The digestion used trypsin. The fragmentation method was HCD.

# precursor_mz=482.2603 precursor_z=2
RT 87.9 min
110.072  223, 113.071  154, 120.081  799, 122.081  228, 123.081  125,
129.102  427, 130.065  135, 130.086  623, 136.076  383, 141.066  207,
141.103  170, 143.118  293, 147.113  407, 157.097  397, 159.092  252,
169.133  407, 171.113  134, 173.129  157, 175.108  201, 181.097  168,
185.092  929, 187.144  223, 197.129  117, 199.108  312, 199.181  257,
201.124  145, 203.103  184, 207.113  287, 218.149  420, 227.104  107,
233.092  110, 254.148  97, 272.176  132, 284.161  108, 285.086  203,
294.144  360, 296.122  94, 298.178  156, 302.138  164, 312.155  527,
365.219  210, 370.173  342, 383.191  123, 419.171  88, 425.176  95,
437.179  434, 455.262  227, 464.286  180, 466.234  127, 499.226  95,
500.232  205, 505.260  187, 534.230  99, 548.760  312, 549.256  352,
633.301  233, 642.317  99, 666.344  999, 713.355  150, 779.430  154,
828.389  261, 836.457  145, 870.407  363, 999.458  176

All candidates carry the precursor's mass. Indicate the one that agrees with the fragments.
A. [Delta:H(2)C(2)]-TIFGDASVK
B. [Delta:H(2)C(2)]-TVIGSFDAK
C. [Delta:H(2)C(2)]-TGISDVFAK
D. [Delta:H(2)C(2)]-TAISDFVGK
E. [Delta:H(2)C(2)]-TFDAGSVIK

Option C. Matched b and y fragment ions: 2 for A, 3 for B, 10 for C, 3 for D and 2 for E.

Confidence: high, 85%
Ion assignments:
m/z 120.081: immonium F
m/z 129.102: y1-H2O
m/z 130.086: y1-NH3
m/z 147.113: y1
m/z 157.097: a2
m/z 185.092: b2
m/z 201.124: y2-NH3
m/z 218.149: y2
m/z 298.178: b3
m/z 365.219: y3
m/z 464.286: y4
m/z 500.232: b5
m/z 666.344: y6
m/z 779.430: y7
m/z 836.457: y8